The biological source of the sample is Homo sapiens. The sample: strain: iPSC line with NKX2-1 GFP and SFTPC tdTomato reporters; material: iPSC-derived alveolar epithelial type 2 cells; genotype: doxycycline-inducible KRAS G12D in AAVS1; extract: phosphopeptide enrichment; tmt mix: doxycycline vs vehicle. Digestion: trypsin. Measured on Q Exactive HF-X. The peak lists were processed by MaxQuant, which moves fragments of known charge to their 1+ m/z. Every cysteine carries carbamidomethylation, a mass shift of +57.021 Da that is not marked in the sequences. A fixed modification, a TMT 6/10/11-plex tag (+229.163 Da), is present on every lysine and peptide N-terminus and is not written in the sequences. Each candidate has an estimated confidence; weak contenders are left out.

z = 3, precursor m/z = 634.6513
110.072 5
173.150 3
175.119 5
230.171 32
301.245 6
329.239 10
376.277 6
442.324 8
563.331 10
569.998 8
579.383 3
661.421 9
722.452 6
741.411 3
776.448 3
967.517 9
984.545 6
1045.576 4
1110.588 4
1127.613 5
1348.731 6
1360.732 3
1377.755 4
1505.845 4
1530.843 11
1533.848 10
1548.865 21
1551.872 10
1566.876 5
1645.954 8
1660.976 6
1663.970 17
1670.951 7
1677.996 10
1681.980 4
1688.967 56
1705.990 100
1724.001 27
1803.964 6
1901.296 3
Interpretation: VLHS[Phospho]GS[Phospho]RDREK
Assignment confidence: 90%
PTMs: phosphorylation on S4 and phosphorylation on S6
Molecular formula: C68[13C]8H132N22[15N]2O28P2
Error: -0.3 ppm
Explained intensity: 18%
Bonds covered: 6 of 10
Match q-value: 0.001
Protein match: Zinc finger CCCH domain-containing protein 13 (ZC3H13, Q5T200)
Measured neutral mass: 1900.932 Da
Labelled peaks: 110.072 -> Imm-H; 230.171 -> whole tag; 301.245 -> a1; 329.239 -> b1; 376.277 -> y1; 442.324 -> b2; 579.383 -> b3; 661.421 -> y3; 776.448 -> y4